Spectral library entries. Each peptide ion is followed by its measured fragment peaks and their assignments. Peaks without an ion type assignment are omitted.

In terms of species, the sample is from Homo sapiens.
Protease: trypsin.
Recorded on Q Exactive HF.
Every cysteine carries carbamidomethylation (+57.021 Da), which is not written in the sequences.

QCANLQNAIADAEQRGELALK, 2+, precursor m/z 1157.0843
186.087 2 int. AN
260.197 7 y(2)
272.069 9 b(2)-NH3
289.096 9 b(2)
331.234 10 y(3)
343.106 6 b(3)-NH3
346.117 3 int. CAN
356.193 2 int. NLQ
360.133 7 b(3)
427.229 2 int. ANLQ
444.317 9 y(4)
456.165 5 b(4)-H2O
457.149 14 b(4)-NH3
459.202 2 int. CANL
474.176 7 b(4)
559.266 3 a(5)
569.251 4 b(5)-H2O
570.234 26 b(5)-NH3
587.261 8 b(5)
630.383 4 y(6)
697.310 3 b(6)-H2O
698.293 6 b(6)-NH3
715.316 4 b(6)
786.479 3 y(7)
812.337 6 b(7)-NH3
829.366 3 b(7)
855.441 2 y(16)-NH3(2+)
882.390 2 b(8)-H2O
883.373 21 b(8)-NH3
900.402 4 b(8)
914.544 8 y(8)
920.500 2 y(17)(2+)
926.921 2 b(17)-NH3(2+)
977.523 3 y(18)(2+)
983.464 3 b(18)-NH3(2+)
996.457 6 b(9)-NH3
1013.044 4 y(19)(2+)
1018.490 3 b(19)-H2O(2+)
1018.982 5 b(19)-NH3(2+)
1027.499 2 b(19)(2+)
1043.589 4 y(9)
1067.497 3 b(10)-NH3
1075.028 3 b(20)-H2O(2+)
1075.526 5 b(20)-NH3(2+)
1084.028 4 b(20)(2+)
1084.533 7 b(10)
1093.045 3 y(20)(2+)
1114.622 27 y(10)
1148.082 26 precursor-H2O(2+)
1148.577 100 precursor-NH3(2+)
1181.536 3 b(11)-H2O
1182.540 3 b(11)-H2O M+1
1199.550 3 b(11)
1212.634 2 y(11)-NH3
1229.649 11 y(11)
1282.681 2 y(12)-H2O
1283.657 4 y(12)-NH3
1300.686 29 y(12)
1413.771 15 y(13)
1484.810 11 y(14)
1581.821 5 y(15)-NH3
1598.852 19 y(15)
1709.882 5 y(16)-NH3
1726.908 12 y(16)
1839.995 4 y(17)
1869.858 3 b(17)
1954.047 3 y(18)
2025.077 3 y(19)
2026.066 4 y(19) M+1
Certainty: 0.99

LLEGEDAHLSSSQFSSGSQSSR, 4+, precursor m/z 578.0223
175.119 20 y(1)
199.180 100 a(2)
227.175 54 b(2)
262.150 6 y(2)
345.660 7 y(7)-H2O(2+)
349.183 22 y(3)
356.219 5 b(3)
477.242 17 y(4)
564.273 27 y(5)
621.296 63 y(6)
684.328 6 b(13)(2+)
708.327 82 y(7)
777.347 10 y(8)-H2O
795.359 66 y(8)
865.397 10 b(8)
942.426 15 y(9)
Certainty: 0.99